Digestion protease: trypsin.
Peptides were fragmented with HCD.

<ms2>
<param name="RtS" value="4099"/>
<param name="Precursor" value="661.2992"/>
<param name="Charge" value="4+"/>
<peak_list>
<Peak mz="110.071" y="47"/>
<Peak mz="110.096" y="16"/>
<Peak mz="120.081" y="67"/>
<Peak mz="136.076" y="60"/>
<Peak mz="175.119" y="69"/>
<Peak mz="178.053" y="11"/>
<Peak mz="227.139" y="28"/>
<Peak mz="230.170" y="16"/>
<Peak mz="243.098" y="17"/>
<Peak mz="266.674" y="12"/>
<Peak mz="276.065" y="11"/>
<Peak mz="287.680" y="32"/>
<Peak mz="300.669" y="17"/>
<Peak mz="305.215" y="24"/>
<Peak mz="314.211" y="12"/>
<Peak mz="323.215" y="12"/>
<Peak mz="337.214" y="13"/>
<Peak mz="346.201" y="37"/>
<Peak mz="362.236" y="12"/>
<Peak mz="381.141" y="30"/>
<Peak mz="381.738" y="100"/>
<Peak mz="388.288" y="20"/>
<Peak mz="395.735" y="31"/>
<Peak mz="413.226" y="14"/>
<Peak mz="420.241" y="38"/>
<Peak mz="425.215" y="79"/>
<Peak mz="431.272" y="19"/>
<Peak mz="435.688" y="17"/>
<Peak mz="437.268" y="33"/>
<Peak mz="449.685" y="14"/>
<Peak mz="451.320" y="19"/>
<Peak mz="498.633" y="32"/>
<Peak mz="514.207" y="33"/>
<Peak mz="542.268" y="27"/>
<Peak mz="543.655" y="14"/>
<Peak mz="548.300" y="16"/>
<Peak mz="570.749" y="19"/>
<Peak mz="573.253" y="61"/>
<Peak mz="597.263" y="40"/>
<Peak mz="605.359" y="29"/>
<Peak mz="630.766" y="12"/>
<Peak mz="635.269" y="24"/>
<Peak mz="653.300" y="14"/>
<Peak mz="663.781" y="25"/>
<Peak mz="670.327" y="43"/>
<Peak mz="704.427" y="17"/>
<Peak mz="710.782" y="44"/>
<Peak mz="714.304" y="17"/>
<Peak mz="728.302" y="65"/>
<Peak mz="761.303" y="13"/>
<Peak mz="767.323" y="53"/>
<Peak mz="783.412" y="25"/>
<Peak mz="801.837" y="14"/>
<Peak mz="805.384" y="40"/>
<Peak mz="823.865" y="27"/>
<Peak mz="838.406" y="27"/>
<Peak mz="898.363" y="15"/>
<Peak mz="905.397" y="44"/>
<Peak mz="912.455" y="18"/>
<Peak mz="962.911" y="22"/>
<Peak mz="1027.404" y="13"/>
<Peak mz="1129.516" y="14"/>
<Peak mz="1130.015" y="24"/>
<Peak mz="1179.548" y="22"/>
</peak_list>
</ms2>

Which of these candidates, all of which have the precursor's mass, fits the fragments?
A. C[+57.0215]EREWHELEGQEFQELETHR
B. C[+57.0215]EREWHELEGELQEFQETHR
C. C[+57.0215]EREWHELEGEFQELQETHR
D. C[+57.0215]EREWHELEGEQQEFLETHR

C[+57.0215]EREWHELEGEFQELQETHR (C). Ion matches (b and y): 12 for A, 13 for B, 16 for C and 12 for D.

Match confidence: almost certain
Assigned peaks: 110.071 (immonium H); 120.081 (immonium F); 175.119 (y1); 413.226 (y3); 449.685 (b6²⁺); 514.207 (b7²⁺); 542.268 (y4); 570.749 (b8²⁺); 635.269 (b9²⁺); 653.300 (y5-NH3); 663.781 (b10²⁺); 670.327 (y5); 728.302 (b11²⁺); 761.303 (b5); 783.412 (y6); 801.837 (b12²⁺); 898.363 (b6); 912.455 (y7); 1027.404 (b7)